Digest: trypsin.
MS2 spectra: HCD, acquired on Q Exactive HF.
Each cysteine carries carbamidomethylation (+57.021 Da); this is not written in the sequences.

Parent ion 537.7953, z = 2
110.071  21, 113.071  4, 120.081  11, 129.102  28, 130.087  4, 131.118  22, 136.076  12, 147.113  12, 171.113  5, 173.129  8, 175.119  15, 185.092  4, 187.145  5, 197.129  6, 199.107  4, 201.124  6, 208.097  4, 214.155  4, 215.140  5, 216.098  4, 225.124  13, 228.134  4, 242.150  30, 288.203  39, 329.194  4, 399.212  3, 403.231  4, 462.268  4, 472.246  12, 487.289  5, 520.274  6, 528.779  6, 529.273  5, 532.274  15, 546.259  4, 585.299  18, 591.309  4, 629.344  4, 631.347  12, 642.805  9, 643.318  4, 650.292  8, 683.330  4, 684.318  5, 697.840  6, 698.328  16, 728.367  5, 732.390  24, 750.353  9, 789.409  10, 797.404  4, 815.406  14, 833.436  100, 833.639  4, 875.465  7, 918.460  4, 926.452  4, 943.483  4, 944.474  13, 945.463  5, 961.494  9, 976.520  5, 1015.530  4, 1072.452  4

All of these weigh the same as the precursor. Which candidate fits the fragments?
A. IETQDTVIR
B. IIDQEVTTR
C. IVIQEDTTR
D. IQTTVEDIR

It is D, IQTTVEDIR. Matched ions (b and y): 4 for A, 2 for B, 2 for C and 9 for D.

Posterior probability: 0.99
Fragment assignments: y7+ = 833.436, y2+ = 288.203, b2+ = 242.150, y6+ = 732.390, y1+ = 175.119, y4+ = 532.274, y8-NH3+ = 944.474, b2-NH3+ = 225.124, y5+ = 631.347, y8-H2O++ = 472.246, y8+ = 961.494, int(TV-CO) = 173.129, int(TV) = 201.124, y3+ = 403.231, y8-H2O+ = 943.483, a2+ = 214.155